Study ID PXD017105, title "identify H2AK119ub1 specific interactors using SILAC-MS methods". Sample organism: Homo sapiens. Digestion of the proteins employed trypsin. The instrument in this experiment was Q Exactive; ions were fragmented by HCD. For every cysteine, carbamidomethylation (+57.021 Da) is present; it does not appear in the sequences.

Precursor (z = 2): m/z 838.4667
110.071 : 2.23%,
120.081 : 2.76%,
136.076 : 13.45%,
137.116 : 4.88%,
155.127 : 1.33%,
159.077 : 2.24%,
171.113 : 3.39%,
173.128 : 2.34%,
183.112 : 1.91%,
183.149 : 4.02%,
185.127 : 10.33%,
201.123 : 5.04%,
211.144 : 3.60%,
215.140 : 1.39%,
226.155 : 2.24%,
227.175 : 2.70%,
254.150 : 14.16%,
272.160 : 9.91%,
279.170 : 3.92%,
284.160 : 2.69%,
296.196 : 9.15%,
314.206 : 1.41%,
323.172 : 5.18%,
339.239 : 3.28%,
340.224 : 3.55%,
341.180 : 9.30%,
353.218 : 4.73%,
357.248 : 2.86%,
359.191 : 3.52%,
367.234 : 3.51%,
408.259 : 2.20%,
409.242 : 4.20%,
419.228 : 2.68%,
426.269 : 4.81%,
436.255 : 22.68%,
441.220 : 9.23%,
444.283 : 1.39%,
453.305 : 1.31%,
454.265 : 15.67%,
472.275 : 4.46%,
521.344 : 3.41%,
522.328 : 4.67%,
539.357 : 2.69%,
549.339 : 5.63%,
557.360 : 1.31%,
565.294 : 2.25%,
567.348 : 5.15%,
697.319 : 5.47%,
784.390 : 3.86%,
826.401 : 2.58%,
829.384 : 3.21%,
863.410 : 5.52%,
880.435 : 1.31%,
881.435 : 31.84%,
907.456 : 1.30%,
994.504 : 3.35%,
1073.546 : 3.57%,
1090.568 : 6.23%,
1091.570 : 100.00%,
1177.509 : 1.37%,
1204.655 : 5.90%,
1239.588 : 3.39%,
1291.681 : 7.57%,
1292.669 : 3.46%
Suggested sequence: LGTLSLPLPPAQTSDR[+10.0083]
Assignment confidence: near certain
Also possible: none
Mods: a heavy SILAC label on R16
Molecular formula: C67[13C]6H124N16[15N]4O24
Error: +0.5 ppm
Intensity explained: 61%
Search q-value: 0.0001
Protein's organism: Homo sapiens
Precursor neutral mass: 1674.919 Da
Order not shown by the fragments: L1-G2, P7-L8, P9-D15
Matched peaks:
| m/z | ion |
|---|---|
| 185.127 | y1 |
| 881.435 | y8 |
| 441.220 | y8^2 |
| 1091.570 | y10 |
| 1204.655 | y11 |
| 1291.681 | y12 |
| 171.113 | b2 |
| 272.160 | b3 |
| 472.275 | b5 |
| 254.150 | b3-H2O |
| 367.234 | b4-H2O |
| 454.265 | b5-H2O |
| 567.348 | b6-H2O |
| 444.283 | a5 |
| 159.077 | int(GT) |
| 173.128 | int(LS-CO) |
| 183.112 | int(LS-H2O) |
| 183.149 | int(LP-CO) |
| 201.123 | int(LS) |
| 211.144 | int(LP) |
| 215.140 | int(TL) |
| 296.196 | int(LSL-H2O) |
| 314.206 | int(LSL) |
| 359.191 | int(GTLS) |